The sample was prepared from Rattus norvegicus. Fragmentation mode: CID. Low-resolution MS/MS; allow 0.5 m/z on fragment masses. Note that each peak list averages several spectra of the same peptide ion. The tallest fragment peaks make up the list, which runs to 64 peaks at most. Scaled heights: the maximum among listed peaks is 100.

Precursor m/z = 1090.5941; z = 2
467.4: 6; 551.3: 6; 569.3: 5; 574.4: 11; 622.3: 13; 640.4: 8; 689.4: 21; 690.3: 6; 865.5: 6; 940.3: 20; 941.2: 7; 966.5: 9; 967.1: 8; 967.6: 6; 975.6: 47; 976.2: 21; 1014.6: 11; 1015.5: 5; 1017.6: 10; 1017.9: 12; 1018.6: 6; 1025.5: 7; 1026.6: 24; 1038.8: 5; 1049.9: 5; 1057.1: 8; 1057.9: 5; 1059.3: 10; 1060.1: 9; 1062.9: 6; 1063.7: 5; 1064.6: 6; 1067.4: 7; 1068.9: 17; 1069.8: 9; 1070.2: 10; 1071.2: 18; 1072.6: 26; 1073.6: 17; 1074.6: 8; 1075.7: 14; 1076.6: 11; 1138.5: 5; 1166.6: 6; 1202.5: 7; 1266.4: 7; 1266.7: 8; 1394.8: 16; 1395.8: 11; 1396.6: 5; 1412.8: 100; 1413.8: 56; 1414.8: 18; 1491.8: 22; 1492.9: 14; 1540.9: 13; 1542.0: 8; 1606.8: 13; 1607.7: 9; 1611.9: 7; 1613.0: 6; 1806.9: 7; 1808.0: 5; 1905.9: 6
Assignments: {"y5": 574.4, "y6": 689.4, "y9": 1014.6, "y13": 1412.8, "y14": 1540.9, "y15": 1611.9, "y18²⁺": 940.3, "y19²⁺": 975.6, "b6": 569.3, "b7": 640.4, "b9": 865.5, "b12": 1166.6, "b15": 1491.8, "b16": 1606.8, "b18": 1806.9, "b19": 1905.9, "b20²⁺": 1017.6, "y13-H2O": 1394.8, "b7-H2O": 622.3, "y6 isotope": 690.3, "y9 isotope": 1015.5, "y13 isotope": 1413.8, "b15 isotope": 1492.9, "y14 isotope": 1542.0, "b16 isotope": 1607.7, "y15 isotope": 1613.0, "b18 isotope": 1808.0}
Plausible peptides:
1) TEAPVAAKPLTSPLDDAEVKK	high
Monoisotopic mass: 2179.1736 Da; Share of listed intensity explained: 55%; Source protein: Vesicle-associated membrane protein-associated protein B (Vapb, Q9Z269); Location: 148-168; Order taken from the database: T1-E2, P4-A6, L10-S12, P13-D15, A17-E18